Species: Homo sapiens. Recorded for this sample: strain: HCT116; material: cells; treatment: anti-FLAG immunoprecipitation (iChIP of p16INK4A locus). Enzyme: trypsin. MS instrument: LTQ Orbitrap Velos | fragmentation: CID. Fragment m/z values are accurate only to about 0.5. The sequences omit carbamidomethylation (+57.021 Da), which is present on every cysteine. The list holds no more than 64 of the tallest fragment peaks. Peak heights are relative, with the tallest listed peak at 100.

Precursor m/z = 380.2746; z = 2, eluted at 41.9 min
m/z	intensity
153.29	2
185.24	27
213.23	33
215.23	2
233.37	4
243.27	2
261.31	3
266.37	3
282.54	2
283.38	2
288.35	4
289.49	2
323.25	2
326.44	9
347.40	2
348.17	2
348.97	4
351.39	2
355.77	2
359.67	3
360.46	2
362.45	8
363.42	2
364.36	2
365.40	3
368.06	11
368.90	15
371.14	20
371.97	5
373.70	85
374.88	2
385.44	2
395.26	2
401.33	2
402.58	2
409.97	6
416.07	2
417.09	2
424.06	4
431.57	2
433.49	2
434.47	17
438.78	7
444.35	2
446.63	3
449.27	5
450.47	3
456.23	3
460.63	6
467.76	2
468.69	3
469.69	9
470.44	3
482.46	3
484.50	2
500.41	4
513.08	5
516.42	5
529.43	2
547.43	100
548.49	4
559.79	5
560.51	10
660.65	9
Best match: VLLPAIK(+6.02)
ID confidence: probable, 95%
Elemental formula: C31[13C]6H68N8O8
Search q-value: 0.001
Stretches of unproven order: P4-A5
Peak annotations: 153.29 [y1] | 266.37 [y2] | 434.47 [y4] | 547.43 [y5] | 660.65 [y6] | 213.23 [b2] | 326.44 [b3] | 185.24 [a2] | 548.49 [y5 isotope]